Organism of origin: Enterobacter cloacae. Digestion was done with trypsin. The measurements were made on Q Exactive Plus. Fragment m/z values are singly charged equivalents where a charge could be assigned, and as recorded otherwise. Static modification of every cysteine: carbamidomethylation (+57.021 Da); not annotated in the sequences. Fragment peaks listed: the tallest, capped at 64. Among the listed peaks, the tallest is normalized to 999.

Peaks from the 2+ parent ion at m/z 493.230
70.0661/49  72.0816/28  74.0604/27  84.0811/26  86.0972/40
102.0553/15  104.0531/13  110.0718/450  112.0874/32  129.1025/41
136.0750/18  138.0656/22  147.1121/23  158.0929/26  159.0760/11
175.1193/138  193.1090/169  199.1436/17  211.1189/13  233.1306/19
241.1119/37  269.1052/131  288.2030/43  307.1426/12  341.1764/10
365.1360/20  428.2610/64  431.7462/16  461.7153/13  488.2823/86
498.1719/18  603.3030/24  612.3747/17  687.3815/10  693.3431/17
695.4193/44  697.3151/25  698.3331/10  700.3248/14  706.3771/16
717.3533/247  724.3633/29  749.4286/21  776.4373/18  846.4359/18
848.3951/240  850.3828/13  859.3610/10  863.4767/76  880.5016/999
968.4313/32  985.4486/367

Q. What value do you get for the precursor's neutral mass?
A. Multiplying (m/z − 1.00728) by 2 gives a neutral mass of 984.445 Da.

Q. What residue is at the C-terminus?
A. R (arginine).

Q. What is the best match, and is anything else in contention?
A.
- HMNDIAER (confidence 0.99)

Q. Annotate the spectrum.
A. immonium L/I (86.0972), immonium E (102.0553), immonium M (104.0531), immonium H (110.0718), immonium R-NH3 (112.0874), y1-NH3 (158.0929), y1 (175.1193), a2 (241.1119), b2 (269.1052), b3-H2O (365.1360), y4 (488.2823), b4 (498.1719), y5 (603.3030), y6-NH3 (700.3248), y6 (717.3533), y7 (848.3951), parent (985.4486)

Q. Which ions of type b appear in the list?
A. b2 and b4.

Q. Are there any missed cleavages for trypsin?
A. None were missed.

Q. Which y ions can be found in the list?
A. y1, y4, y5, y6 and y7.